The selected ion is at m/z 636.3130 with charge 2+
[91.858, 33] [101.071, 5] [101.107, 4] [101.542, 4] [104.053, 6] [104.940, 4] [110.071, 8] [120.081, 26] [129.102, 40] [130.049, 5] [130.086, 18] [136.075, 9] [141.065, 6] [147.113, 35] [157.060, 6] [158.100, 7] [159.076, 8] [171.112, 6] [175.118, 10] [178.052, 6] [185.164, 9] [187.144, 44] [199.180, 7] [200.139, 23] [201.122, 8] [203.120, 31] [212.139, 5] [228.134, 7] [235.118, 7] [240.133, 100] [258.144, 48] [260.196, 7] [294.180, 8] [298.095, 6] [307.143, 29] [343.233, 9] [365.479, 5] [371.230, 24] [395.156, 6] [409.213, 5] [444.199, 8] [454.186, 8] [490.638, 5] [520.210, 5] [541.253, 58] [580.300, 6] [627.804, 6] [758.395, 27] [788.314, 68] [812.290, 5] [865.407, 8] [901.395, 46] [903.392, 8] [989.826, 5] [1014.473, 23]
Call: GTVLISC[Carbamidomethyl]PHC[Carbamidomethyl]K
Est. probability: 99%
Could also be: nothing close
Molecular formula: C53H90N16O16S2
Monoisotopic mass: 1270.6162 Da
Explained intensity: 61%
Cleavages seen: 8 of 10
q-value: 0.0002
Protein match: Mitochondrial protein import protein ZIM17 (ZIM17, P42844)
Residues: 94-104
Observed mass: 1270.611 Da
Residues whose order the peaks leave open: G1-T2, S6-C7
Fragment annotation: 101.107 (imm(K)); 110.071 (imm(H)); 129.102 (y1-H2O); 130.086 (y1-NH3); 141.065 (b2-H2O); 147.113 (y1); 159.076 (b2); 201.122 (internal TV); 235.118 (internal PH); 240.133 (b3-H2O); 258.144 (b3); 298.095 (internal HC[Carbamidomethyl]); 307.143 (y2); 343.233 (a4); 371.230 (b4); 444.199 (y3); 541.253 (y4); 627.804 (prec-NH3 2+); 788.314 (y6); 901.395 (y7); 1014.473 (y8)

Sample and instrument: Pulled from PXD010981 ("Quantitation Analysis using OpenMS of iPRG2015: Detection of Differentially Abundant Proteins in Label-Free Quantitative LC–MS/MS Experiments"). The specimen is from Saccharomyces cerevisiae. Conditions of this sample: strain: S288c (ATCC 204508); material: tryptic digest of whole cells with spiked-in protein digests; spike-in mixture: sample 1. For digestion, trypsin was used. Instrument: Q Exactive; fragmentation: HCD.